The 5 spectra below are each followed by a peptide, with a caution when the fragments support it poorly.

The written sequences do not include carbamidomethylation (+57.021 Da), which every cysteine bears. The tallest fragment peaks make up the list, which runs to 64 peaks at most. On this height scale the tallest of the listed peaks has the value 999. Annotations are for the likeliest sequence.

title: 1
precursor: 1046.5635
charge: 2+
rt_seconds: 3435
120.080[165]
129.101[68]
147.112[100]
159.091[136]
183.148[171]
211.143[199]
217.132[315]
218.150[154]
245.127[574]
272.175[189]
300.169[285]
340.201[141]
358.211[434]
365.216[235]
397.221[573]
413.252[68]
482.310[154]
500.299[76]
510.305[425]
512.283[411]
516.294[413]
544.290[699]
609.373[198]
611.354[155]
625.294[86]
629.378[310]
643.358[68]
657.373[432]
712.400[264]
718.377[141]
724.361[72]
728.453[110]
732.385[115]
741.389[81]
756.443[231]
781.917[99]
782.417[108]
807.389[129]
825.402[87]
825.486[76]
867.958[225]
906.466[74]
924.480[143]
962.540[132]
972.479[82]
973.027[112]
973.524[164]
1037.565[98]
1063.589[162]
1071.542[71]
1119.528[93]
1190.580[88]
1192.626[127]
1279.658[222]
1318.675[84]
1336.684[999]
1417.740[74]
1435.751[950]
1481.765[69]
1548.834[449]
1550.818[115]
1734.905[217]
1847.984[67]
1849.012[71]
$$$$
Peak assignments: y1 +K (147.112); y2 +A (218.150); y3 +F (365.216); y4 +F (512.283); y5 +V (611.354); y6 +T (712.400); y7 +L (825.486); y8 +H (962.540); y9 +T (1063.589); y10 +E (1192.626); y11 +S (1279.658); y12 +G (1336.684); y13 +V (1435.751); y13^2+ (718.377); y14 +I (1548.834); y15 +W (1734.905); y15^2+ (867.958); y16 +I (1847.984); y17^2+ +P (973.027); b2 +FP (245.127); b3 +I (358.211); b4 +W (544.290); b5 +I (657.373); b6 +V (756.443); b13 (1481.765); b13^2+ (741.389); y1-18 (129.101); y12-18 (1318.675); y13-18 (1417.740); b3-18 (340.201); b13-18^2+ (732.385); b14-18^2+ (781.917); a2 (217.132); a4 (516.294); a5 (629.378); p-18^2+ (1037.565); internal PI-28 (183.148); internal PI (211.143); internal IW-28 (272.175); internal IW (300.169); internal PIW (397.221); internal IWI (413.252); internal PIWI (510.305); internal PIWIV (609.373); imm(F) (120.080); imm(W) (159.091); b14-18^2+ M+1 (782.417); y17^2+ M+1 (973.524)
Possible identities:
1. FPIWIVGSETHLTVFFAK, probability 0.99
Mass error: -3.3 ppm
Neutral mass: 2091.112 Da
Order taken from the database: none

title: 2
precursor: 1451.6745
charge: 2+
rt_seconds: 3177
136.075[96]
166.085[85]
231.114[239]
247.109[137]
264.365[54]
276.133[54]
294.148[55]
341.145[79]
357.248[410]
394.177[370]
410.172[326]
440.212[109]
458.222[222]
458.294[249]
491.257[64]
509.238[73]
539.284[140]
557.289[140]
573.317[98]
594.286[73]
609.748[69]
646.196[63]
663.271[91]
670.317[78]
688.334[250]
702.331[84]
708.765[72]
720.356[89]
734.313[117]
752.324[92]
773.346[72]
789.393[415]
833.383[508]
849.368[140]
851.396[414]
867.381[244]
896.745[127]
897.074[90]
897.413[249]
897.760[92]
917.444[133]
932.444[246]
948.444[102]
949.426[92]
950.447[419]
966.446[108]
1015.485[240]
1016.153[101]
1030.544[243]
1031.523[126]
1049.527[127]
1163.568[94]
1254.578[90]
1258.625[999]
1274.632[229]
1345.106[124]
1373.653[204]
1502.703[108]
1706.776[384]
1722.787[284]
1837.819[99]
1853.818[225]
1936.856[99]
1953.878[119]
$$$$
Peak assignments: y3 +PIK (357.248); y4 +T (458.294); y5 +D (573.317); y7 +TD (789.393); y8 +Q (917.444); y9 +L (1030.544); y11 +PM (1258.625); y12 +D (1373.653); y13 +E (1502.703); y15 +GF (1706.776); y16 +M (1837.819); b2 +VM[+15.9949] (247.109); b3 +Y (410.172); b4 +V (509.238); b8 (867.381); b9 +V (966.446); b8-18 (849.368); b9-18 (948.444); internal LQTD (458.222); imm(Y) (136.075)
Possible identities:
1. VM[+15.9949]YVEGTAVVMGFEDPMLQTDDTPIK, probability 0.90
2. VMYVEGTAVVM[+15.9949]GFEDPMLQTDDTPIK, probability 0.10
Mass error: -4.9 ppm
Neutral mass: 2901.334 Da
Order taken from the database: V1-M2, E5-A8, G12-F13, P16-M17, T20-D21, P24-K26

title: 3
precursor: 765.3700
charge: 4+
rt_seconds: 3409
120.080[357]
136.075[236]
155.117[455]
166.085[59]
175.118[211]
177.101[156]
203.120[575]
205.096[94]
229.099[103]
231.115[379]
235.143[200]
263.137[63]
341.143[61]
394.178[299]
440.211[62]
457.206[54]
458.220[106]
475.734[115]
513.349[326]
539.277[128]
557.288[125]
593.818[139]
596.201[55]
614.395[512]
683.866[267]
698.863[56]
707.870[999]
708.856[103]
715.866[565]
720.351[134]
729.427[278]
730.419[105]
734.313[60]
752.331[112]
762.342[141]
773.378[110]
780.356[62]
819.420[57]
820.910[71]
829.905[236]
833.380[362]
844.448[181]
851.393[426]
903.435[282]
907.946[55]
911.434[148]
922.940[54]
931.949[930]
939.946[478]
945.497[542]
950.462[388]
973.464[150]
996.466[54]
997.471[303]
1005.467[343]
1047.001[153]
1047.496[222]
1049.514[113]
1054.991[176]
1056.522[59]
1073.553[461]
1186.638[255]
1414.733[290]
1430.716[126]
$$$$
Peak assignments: y1 +R (175.118); y4 +PIK (513.349); y5 +T (614.395); y6 +D (729.427); y7 +D (844.448); y8 +T (945.497); y9 +Q (1073.553); y10 +L (1186.638); y10^2+ (593.818); y12 +PM (1414.733); y12^2+ (707.870); y14^2+ +ED (829.905); y15^2+ +F (903.435); y16^2+ +G (931.949); y17^2+ +M[+15.9949] (1005.467); y18^2+ +V (1054.991); b2 +VM (231.115); b3 +Y (394.178); b7 (780.356); b8 +A (851.393); b9 +V (950.462); y9-17 (1056.522); y12-18^2+ (698.863); y16-18^2+ (922.940); y17-64^2+ (973.464); y17-18^2+ (996.466); b7-18 (762.342); b8-18 (833.380); a2 (203.120); internal GF-28 (177.101); internal GF (205.096); internal PM (229.099); internal YV-28 (235.143); internal YV (263.137); internal LQTD (458.220); imm(F) (120.080); imm(Y) (136.075)
Possible identities:
1. VMYVEGTAVVM[+15.9949]GFEDPMLQTDDTPIKR, probability 0.80
2. VMYVEGTAVVMGFEDPM[+15.9949]LQTDDTPIKR, probability 0.20
Neutral mass: 3057.451 Da

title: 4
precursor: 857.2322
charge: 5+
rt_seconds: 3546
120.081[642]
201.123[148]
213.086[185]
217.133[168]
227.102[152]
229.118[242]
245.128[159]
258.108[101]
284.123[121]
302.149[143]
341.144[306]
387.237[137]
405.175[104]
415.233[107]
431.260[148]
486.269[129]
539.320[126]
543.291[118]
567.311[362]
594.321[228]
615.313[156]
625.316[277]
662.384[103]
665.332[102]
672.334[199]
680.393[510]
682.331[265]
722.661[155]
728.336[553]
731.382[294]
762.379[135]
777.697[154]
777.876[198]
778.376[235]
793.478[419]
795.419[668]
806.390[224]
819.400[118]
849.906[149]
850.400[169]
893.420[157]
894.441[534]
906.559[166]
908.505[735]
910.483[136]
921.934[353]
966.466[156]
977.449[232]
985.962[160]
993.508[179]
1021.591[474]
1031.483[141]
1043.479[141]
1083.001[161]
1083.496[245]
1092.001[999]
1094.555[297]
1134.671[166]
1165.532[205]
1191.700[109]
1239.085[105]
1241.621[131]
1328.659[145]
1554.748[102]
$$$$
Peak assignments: y4 (431.260); y5 +Y (594.321); y6 +H (731.382); y7 +Y (894.441); y8 +V (993.508); y9 +T (1094.555); y10 +F (1241.621); y11 +S (1328.659); y13 +PE (1554.748); y13^2+ (777.876); y14^2+ +G (806.390); y15^2+ +S (849.906); y16^2+ +S (893.420); y17^2+ +G (921.934); y18^2+ +Q (985.962); y19^2+ +D (1043.479); y20^2+ +P (1092.001); y20^3+ (728.336); y21^2+ +F (1165.532); b2 +LD (229.118); b6 (625.316); b7 +G (682.331); b8 +I (795.419); b9 +I (908.505); b10 +L (1021.591); b11 +L (1134.671); b12 +G (1191.700); y18-17^2+ (977.449); y20-18^2+ (1083.001); y20-17^2+ (1083.496); a2 (201.123); internal DP (213.086); internal PF-28 (217.133); internal PE (227.102); internal PF (245.128); internal QE (258.108); internal PEG (284.123); internal GPF (302.149); internal PDQ (341.144); internal QEF (405.175); internal LGPF (415.233); internal PFLQ (486.269); internal PEGLGI (567.311); internal PFLQE (615.313); internal PFLQEF (762.379); imm(F) (120.081); y13^2+ M+1 (778.376)
Possible identities:
1. LDPEGLGIILLGPFLQEFFPDQGSSGPESFTVYHYNGLK, probability 0.99
Mass error: -1.5 ppm
Neutral mass: 4281.125 Da
Order taken from the database: L1-D2, P3-L6, P13-F18, P27-E28, N36-K39

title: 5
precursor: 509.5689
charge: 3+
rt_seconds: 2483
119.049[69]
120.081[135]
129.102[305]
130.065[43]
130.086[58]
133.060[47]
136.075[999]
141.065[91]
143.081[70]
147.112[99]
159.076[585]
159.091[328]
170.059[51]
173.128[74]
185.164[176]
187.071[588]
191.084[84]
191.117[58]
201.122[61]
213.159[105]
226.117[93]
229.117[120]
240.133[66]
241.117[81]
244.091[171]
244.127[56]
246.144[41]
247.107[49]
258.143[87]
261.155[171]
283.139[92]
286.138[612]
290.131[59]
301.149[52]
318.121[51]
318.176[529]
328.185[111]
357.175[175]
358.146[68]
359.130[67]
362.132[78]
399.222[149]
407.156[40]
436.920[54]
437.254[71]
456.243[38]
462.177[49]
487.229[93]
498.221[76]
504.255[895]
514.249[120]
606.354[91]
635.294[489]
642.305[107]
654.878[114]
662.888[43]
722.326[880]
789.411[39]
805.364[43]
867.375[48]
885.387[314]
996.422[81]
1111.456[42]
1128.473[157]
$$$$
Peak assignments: y1 +K (147.112); y2 +N (261.155); y3 +G (318.176); y4 +W (504.255); y5 +M (635.294); y6 +S (722.326); y7 +Y (885.387); y9 +DQ (1128.473); b2 +DA (187.071); b3 +V (286.138); b4 +L (399.222); b5 +D (514.249); b6 +Q (642.305); b7 +Y (805.364); y1-18 (129.102); y1-17 (130.086); y2-17 (244.127); y3-17 (301.149); y4-17 (487.229); y7-18 (867.375); y8-17 (996.422); y8-18^2+ (498.221); y9-17 (1111.456); a2 (159.076); a3 (258.143); internal VL-28 (185.164); internal LD-28 (201.122); internal VL (213.159); internal LD (229.117); internal DQ (244.091); internal VLD (328.185); internal LDQ (357.175); internal DQY (407.156); internal VLDQ (456.243); internal SMWG (462.177); imm(Y) (136.075); imm(W) (159.091)
Possible identities:
1. DAVLDQYSMWGNK, probability 0.99
Mass error: -1.5 ppm
Neutral mass: 1525.685 Da
Order taken from the database: D1-A2

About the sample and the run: Taxon: Homo sapiens. Enzyme: trypsin. Spectra were acquired by HCD fragmentation.